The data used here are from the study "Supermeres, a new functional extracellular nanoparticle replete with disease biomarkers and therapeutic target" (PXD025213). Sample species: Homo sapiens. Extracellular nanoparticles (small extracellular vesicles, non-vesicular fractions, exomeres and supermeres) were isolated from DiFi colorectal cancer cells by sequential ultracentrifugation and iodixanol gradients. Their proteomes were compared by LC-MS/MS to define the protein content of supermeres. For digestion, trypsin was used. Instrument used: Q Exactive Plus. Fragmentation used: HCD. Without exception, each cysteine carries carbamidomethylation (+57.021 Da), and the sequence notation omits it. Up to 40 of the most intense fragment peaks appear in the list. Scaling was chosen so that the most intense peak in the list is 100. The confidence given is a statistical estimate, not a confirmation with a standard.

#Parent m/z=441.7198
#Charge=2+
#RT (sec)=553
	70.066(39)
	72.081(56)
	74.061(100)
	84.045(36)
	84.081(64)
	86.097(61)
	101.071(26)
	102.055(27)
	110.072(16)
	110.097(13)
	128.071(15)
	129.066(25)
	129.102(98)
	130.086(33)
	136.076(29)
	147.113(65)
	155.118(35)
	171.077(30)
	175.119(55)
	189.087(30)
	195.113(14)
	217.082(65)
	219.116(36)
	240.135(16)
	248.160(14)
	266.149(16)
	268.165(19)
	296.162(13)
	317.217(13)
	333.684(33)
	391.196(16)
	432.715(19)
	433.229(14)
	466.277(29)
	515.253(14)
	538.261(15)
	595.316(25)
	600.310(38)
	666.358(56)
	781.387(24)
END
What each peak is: 147.113 (y1) | 466.277 (y3) | 595.316 (y4) | 666.358 (y5) | 333.684 (y5^2) | 781.387 (y6) | 391.196 (y6^2) | 217.082 (b2) | 129.102 (y1-H2O) | 130.086 (y1-NH3) | 74.061 (a1) | 189.087 (a2) | 432.715 (precursor-H2O^2) | 84.045 (immonium E-H2O) | 84.081 (immonium K-NH3) | 102.055 (immonium E) | 136.076 (immonium Y)
Likeliest peptide: TDAEYRK - secure
PTMs: none | Theoretical neutral mass: 881.4243 Da | Precursor error: +0.9 ppm | Matched intensity: 56% | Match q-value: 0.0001 | Source protein: Cytoplasmic FMR1-interacting protein 1 (CYFIP1, Q7L576) | Residues: 383-389 | Taxon: Homo sapiens | Measured neutral mass: 881.425 Da